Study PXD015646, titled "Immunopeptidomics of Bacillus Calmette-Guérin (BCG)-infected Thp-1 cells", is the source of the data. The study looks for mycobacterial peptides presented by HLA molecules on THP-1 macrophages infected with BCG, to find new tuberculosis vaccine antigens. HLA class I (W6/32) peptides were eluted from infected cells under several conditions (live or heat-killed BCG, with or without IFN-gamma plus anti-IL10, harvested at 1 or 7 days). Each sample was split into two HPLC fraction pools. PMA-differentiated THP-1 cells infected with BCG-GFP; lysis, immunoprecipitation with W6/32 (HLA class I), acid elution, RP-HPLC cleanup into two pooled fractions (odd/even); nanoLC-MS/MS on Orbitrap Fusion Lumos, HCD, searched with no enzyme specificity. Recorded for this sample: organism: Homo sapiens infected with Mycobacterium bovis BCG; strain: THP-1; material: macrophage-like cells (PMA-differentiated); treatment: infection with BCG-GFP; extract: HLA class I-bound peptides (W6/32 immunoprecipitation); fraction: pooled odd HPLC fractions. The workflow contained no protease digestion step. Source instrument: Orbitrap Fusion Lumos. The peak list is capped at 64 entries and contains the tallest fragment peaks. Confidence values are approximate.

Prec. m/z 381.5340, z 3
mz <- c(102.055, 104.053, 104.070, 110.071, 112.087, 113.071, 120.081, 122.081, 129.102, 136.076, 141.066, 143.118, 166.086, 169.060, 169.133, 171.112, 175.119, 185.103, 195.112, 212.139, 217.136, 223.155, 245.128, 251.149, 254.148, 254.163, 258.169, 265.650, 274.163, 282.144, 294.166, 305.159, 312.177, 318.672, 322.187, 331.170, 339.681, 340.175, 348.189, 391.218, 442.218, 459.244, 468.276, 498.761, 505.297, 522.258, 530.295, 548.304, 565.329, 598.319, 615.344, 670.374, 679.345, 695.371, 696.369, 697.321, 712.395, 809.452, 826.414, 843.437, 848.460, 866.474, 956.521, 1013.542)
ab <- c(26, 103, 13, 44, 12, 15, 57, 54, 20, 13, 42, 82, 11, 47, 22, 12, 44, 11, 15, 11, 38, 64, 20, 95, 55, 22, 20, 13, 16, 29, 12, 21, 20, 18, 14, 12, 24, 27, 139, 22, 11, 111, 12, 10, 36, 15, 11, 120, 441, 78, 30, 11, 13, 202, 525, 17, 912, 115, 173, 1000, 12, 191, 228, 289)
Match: EGIMPRHRF
Estimated confidence: 99%
PTMs: none | Formula: C50H79N17O12S | Cleavages seen: 8 of 8 | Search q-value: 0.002 | From protein: Splicing factor 3A subunit 2 (SF3A2, Q15428) | Residues: 143-151 | Observed mass: 1141.580 Da | Order not fixed by the main ion series: none
Identified fragments: 102.055 is a1; 104.053 is immonium M; 110.071 is immonium H; 112.087 is immonium R-NH3; 120.081 is immonium F; 143.118 is int. GI-CO; 166.086 is y1; 169.060 is b2-H2O; 171.112 is int. GI; 282.144 is b3-H2O; 294.166 is int. RH; 305.159 is y2-NH3; 322.187 is y2; 348.189 is y5-NH3^2+; 391.218 is int. PRH; 442.218 is y3-NH3; 459.244 is y3; 498.761 is y8-NH3^2+; 522.258 is int. MPRH; 598.319 is y4-NH3; 615.344 is y4; 695.371 is y5-NH3; 712.395 is y5; 826.414 is y6-NH3; 843.437 is y6; 956.521 is y7; 1013.542 is y8